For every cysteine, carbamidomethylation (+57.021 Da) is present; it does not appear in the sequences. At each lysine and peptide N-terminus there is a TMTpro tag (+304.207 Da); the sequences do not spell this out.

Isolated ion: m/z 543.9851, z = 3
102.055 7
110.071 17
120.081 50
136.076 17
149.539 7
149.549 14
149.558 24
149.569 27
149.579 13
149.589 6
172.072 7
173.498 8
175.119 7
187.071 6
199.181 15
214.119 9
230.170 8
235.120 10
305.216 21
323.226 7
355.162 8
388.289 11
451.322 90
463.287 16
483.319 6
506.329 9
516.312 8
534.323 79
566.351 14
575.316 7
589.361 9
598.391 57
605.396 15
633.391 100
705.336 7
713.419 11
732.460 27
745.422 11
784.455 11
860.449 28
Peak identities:
mz,ion
451.322,y1
598.391,y2
784.455,y4
463.287,b2
534.323,b3
633.391,b4
732.460,b5
516.312,b3-18
506.329,a3
605.396,a4
172.072,internal-NG
187.071,internal-GE
214.119,internal-VN
102.055,imm. E
120.081,imm. F
305.216,intact tag
Possible identities:
  GTAVVNGEFK | confident, 99%
Error: -3.0 ppm
Intensity explained: 64%
Cleavages seen: 7 of 9
Stretches of unproven order: G1-T2, G7-E8

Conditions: The sample derives from Mus musculus. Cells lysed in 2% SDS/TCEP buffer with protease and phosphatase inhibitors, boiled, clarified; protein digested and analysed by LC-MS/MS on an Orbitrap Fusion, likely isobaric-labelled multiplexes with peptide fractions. enzyme=trypsin. The fragmentation method was HCD, and the measurements were made on Orbitrap Fusion.